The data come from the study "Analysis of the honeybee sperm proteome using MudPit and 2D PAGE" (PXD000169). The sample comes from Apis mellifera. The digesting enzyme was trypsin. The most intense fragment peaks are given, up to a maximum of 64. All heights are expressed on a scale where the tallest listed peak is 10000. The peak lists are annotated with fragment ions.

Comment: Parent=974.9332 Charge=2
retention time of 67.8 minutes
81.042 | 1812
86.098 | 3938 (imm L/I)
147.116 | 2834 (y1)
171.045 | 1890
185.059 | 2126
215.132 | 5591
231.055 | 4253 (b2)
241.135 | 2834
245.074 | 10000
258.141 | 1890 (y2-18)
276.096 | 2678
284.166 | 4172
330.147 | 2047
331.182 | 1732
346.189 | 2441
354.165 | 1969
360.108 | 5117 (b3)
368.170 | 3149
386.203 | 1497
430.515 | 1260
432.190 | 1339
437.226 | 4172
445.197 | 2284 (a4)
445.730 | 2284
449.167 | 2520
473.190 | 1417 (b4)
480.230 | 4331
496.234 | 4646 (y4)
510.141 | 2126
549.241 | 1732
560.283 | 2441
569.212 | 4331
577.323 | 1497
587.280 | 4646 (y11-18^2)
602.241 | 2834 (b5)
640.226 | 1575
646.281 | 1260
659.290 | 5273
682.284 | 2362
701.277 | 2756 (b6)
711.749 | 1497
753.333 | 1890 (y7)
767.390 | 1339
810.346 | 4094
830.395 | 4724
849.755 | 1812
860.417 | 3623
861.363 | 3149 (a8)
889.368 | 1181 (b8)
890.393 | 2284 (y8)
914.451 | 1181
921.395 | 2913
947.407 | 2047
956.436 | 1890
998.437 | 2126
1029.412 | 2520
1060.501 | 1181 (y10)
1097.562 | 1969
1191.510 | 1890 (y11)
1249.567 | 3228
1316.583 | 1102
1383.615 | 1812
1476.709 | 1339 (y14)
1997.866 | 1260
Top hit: DDEIEVGMGIHGEAGYEK
Confidence: almost certain
Mods: none
Formula: C82H125N21O32S
Theoretical neutral mass: 1947.8520 Da
Explained intensity: 29%
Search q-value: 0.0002
Protein: Triokinase/FMN cyclase (413697, A0A7M7R9E1)
Taxon: Apis mellifera